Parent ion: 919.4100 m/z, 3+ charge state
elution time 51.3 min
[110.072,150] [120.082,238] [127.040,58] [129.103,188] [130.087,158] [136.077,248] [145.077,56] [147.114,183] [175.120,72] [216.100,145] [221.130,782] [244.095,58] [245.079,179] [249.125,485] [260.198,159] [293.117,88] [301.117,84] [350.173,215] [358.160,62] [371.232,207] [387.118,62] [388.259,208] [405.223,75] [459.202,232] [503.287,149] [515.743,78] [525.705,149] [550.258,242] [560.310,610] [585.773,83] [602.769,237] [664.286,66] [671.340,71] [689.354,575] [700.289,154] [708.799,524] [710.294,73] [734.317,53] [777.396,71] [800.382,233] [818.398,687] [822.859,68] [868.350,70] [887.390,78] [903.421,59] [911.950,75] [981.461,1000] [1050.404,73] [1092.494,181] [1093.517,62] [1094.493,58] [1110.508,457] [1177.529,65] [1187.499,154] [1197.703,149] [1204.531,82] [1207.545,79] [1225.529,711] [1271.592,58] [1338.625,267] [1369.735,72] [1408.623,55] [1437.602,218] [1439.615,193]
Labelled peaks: y1 +K = 147.114, y2 +L = 260.198, y3 +Q = 388.259, y4 +D = 503.287, y5 +G = 560.310, y6 +E = 689.354, y7 +E = 818.398, y8 +Y = 981.461, y9 +E = 1110.508, y10 +D = 1225.529, y11 +L = 1338.625, b2 +FT = 249.125, y1-18 = 129.103, y1-17 = 130.087, y3-17 = 371.232, y6-18 = 671.340, y7-18 = 800.382, y9-18 = 1092.494, a2 = 221.130, internal DQ-28 = 216.100, internal DQ = 244.095, internal DE = 245.079, internal EY = 293.117, internal GDQ = 301.117, imm(H) = 110.072, imm(F) = 120.082, imm(Y) = 136.077
Leading candidate: FTWHNDLC[+57.0215]AIC[+57.0215]LDEYEEGDQLK [secure]
Modifications: carbamidomethylation on C8 and carbamidomethylation on C11
Share of listed intensity explained: 67%
Protein: E3 ubiquitin-protein ligase ZNRF4 (ZNRF4, Q8WWF5)
Location: 302-323
Protein's organism: Homo sapiens
Order not shown by the fragments: F1-T2, W3-C11

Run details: The sample comes from Homo sapiens. For these spectra the fragmentation method was HCD.